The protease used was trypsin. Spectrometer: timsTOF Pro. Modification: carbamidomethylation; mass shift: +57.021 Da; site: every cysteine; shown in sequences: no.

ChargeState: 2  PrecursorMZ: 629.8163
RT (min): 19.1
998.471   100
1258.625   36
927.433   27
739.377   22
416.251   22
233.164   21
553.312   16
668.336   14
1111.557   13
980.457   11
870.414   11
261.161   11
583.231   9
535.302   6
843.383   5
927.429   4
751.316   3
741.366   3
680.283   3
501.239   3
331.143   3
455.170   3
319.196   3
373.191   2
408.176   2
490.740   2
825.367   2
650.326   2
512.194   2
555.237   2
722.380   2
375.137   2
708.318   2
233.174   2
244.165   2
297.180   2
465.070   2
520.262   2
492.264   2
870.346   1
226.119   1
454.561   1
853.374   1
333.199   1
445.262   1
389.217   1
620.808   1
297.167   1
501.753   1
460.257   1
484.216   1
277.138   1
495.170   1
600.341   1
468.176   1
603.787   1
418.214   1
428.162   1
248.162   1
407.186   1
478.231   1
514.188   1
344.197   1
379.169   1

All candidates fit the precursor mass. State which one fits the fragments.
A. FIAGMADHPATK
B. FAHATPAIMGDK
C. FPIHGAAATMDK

A
Series b and y, matched ions: 14 for A, 1 for B and 1 for C.

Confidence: 99%
Matched peaks:
248.162 → y2
319.196 → y3
416.251 → y4
553.312 → y5
668.336 → y6
739.377 → y7
870.414 → y8
927.433 → y9
998.471 → y10
1111.557 → y11
261.161 → b2
389.217 → b4
520.262 → b5
843.383 → b8
535.302 → y5-H2O
650.326 → y6-H2O
853.374 → y8-NH3
980.457 → y10-H2O
490.740 → y10-H2O++
825.367 → b8-H2O
233.164 → a2
492.264 → a5
620.808 → precursor-H2O++
1258.625 → precursor
331.143 → int AGMA
373.191 → int IAGM
375.137 → int GMAD
455.170 → int MADH